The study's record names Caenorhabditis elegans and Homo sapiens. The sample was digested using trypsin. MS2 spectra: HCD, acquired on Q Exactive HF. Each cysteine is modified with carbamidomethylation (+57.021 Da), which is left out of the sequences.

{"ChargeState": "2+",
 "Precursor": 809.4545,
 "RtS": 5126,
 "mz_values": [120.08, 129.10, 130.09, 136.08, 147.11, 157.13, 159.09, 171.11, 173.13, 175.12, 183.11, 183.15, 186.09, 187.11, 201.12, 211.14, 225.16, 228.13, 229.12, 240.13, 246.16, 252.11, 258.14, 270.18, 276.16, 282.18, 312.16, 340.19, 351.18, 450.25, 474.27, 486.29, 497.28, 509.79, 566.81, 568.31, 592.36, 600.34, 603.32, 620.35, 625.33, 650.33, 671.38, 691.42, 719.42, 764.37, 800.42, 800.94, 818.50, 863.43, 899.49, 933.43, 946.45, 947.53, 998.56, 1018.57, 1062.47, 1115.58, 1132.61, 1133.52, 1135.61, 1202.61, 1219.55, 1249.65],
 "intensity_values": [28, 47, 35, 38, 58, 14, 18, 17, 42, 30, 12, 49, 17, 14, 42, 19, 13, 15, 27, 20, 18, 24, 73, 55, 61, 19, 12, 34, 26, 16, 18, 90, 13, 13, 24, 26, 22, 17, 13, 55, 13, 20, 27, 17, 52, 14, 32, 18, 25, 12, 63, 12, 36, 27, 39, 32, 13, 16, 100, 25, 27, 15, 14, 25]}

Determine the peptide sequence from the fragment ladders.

The neutral mass calculated from the precursor m/z 809.4545 and charge 2+ is 1616.894 Da.

y ions in order from the C-terminus, measured from water plus a proton (19.018):
y1 147.11: +128.09 = K
y2 276.16: +129.05 = E
y4 486.29: +210.13 = a gap, perhaps L/I + P
y5 600.34: +114.05 = N
y6 671.38: +71.04 = A
y7 800.42: +129.04 = E
y8 899.49: +99.07 = V
y9 998.56: +99.07 = V
y10 1135.61: +137.05 = H
y11 1249.65: +114.04 = N
The whole peptide (MH+) lies 368.25 above the last y ion, matching an unread stretch

The b series is read from the N-terminus and starts from a proton (1.007):
b2 171.11: +170.10 = a gap, perhaps A + V, or G + L/I
b3 270.18: +99.07 = V
b 620.35: +350.17 = an unread stretch
b 719.42: +99.07 = V
b 818.50: +99.08 = V
b 947.53: +129.03 = E
b 1018.57: +71.04 = A
b 1132.61: +114.04 = N

Given the precursor mass, the b ion at 270.18 and the y ion at 1249.65 break bonds that are 99.08 apart: V

What the steps support is {170.10}VVNHVVEAN{210.13}EK; they leave the rest open.

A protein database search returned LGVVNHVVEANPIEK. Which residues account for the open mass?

170.10 = LG (calculated 170.106)
210.13 = PI (calculated 210.137)
The whole peptide comes to 1616.889 Da, against 1616.894 measured.

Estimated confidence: very strong
Assignments:
  147.11 y1
  276.16 y2
  486.29 y4
  600.34 y5
  671.38 y6
  800.42 y7
  899.49 y8
  450.25 y8²⁺
  998.56 y9
  1135.61 y10
  568.31 y10²⁺
  1249.65 y11
  625.33 y11²⁺
  171.11 b2
  270.18 b3
  620.35 b6
  719.42 b7
  818.50 b8
  947.53 b9
  474.27 b9²⁺
  1018.57 b10
  509.79 b10²⁺
  1132.61 b11
  566.81 b11²⁺
  129.10 y1-H2O
  130.09 y1-NH3
  258.14 y2-H2O
  603.32 b6-NH3
  1115.58 b11-NH3
  592.36 a6
  691.42 a7
  800.94 precursor-NH3²⁺
  183.15 PI-CO internal
  186.09 AN internal
  201.12 VE-CO internal
  211.14 PI internal
  229.12 VE internal
  252.11 NH internal
  340.19 PIE internal
  351.18 VNH internal